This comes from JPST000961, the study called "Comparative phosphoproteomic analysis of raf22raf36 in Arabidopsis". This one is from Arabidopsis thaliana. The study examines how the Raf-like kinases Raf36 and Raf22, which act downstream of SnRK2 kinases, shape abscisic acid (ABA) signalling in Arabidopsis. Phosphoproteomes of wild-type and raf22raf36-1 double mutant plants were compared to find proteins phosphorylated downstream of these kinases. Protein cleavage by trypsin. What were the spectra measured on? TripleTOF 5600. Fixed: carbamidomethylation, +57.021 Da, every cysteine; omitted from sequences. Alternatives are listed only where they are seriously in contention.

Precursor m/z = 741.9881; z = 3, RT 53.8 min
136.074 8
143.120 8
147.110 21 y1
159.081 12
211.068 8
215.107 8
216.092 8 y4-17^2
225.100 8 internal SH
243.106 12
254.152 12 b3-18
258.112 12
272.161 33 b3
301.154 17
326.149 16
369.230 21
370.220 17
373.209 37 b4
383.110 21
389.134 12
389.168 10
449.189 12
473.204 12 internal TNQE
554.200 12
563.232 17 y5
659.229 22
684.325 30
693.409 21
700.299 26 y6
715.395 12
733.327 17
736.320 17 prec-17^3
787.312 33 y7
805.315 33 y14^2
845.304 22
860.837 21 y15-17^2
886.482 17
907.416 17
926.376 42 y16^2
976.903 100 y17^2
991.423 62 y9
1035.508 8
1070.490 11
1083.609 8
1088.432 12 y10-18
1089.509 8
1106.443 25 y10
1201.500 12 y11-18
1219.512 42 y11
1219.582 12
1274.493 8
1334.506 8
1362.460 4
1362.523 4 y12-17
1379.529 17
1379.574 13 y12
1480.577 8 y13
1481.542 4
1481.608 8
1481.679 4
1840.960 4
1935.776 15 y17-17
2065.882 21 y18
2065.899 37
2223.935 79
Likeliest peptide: SAITNQETCLDGFSHDDADK, 0.99
Elemental formula: C90H138N26O38S | Backbone bonds with an ion: 13 of 19 | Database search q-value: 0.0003 | Precursor neutral mass: 2222.942 Da